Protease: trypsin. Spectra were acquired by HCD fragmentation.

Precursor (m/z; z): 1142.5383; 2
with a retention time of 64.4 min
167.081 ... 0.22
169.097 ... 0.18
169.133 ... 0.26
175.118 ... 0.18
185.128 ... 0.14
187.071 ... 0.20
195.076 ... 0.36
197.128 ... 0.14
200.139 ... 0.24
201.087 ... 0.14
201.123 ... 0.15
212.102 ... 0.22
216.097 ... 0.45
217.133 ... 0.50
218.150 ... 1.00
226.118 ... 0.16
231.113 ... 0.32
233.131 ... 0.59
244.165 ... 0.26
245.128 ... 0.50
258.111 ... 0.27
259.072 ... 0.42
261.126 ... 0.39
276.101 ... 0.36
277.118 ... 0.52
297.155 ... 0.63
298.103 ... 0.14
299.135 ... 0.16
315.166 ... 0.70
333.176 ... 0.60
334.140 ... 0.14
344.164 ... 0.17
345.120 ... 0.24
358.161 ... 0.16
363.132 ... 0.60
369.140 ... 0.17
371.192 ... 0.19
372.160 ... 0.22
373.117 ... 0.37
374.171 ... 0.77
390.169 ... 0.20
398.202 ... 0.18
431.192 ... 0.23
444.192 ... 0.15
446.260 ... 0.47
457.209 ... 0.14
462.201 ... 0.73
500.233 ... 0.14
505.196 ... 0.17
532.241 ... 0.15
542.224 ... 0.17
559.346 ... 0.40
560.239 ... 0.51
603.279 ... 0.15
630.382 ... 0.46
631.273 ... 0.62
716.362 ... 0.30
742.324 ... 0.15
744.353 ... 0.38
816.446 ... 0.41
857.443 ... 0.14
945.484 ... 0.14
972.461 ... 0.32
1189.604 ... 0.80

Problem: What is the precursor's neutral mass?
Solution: 2283.062 Da, found by subtracting 1.00728 from the m/z and multiplying the difference by 2.

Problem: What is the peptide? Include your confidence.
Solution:
  VSQM(ox)IEDFEPFEGEALLDAK [99%]

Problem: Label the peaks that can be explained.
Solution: 218.150 (y2), 333.176 (y3), 446.260 (y4), 559.346 (y5), 630.382 (y6), 816.446 (y8), 945.484 (y9), 1189.604 (y11), 315.166 (b3), 462.201 (b4), 200.139 (y2-H2O), 201.123 (y2-NH3), 169.097 (b2-H2O), 297.155 (b3-H2O), 398.202 (b4-CH4SO), 444.192 (b4-H2O), 258.111 (int(GEA)), 334.140 (int(FEG)), 345.120 (int(SQM(ox)-H2O)), 358.161 (int(IED)), 363.132 (int(SQM(ox))), 371.192 (int(GEAL)), 372.160 (int(M(ox)IE-H2O)), 374.171 (int(FEP)), 390.169 (int(M(ox)IE)), 431.192 (int(PFEG)), 505.196 (int(M(ox)IED)), 631.273 (int(PFEGEA))

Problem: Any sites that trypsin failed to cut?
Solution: There are none.

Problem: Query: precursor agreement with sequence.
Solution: The mass error is +0.2 ppm, as the calculated m/z is 1142.5381.

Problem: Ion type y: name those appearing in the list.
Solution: y2, y3, y4, y5, y6, y8, y9 and y11.

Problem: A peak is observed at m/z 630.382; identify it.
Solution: The signal at m/z 630.382 is annotated y6: the last 6 residues (ALLDAK), charge 1+.